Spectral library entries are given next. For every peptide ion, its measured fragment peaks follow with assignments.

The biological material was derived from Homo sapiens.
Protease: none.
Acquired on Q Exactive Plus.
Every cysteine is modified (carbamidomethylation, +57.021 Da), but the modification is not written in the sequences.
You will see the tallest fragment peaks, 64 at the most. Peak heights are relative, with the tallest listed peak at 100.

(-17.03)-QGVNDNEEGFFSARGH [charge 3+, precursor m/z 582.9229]
120.079, 31 F immonium
156.077, 10 y(1)
213.098, 10 y(2)
214.119, 8 internal-VN
230.076, 16 internal-ND
240.133, 51 a(3)
244.094, 7 internal-NE
268.127, 25 b(3)
316.119, 7
337.151, 24
354.174, 10
369.201, 12 y(3)
382.170, 21 b(4)
383.157, 7
390.210, 10
440.226, 15
440.251, 13
480.171, 8 b(5)-NH3
497.197, 35 b(5)
527.266, 9
527.268, 100 y(5)
528.268, 10 y(5) iso1
537.267, 8
537.283, 11
576.920, 7 p-H2O^3
577.253, 18 p-NH3^3
674.337, 91 y(6)
674.340, 21
675.325, 11
714.288, 12
723.250, 11 b(7)-NH3
731.321, 8 y(13)-H2O^2
731.810, 17 y(13)-NH3^2
732.296, 8
740.261, 7
740.306, 25 y(13)^2
741.395, 7
821.404, 30 y(7)
878.421, 86
878.431, 48 y(8)
878.473, 11
879.448, 9
989.451, 11
989.457, 17 y(9)-H2O
1007.439, 10
1007.470, 61 y(9)
1118.495, 24 y(10)-H2O
1136.521, 17 y(10)
1136.538, 7
1214.526, 10
1250.555, 56 y(11)
1251.533, 7
1347.560, 26 y(12)-H2O
1365.581, 61 y(12)
1375.572, 10
1444.585, 18
1445.548, 12
1462.570, 24
1472.553, 7
1479.645, 35 y(13)
1490.555, 7
1490.599, 9
1646.674, 8
1711.707, 19
ID confidence: 99%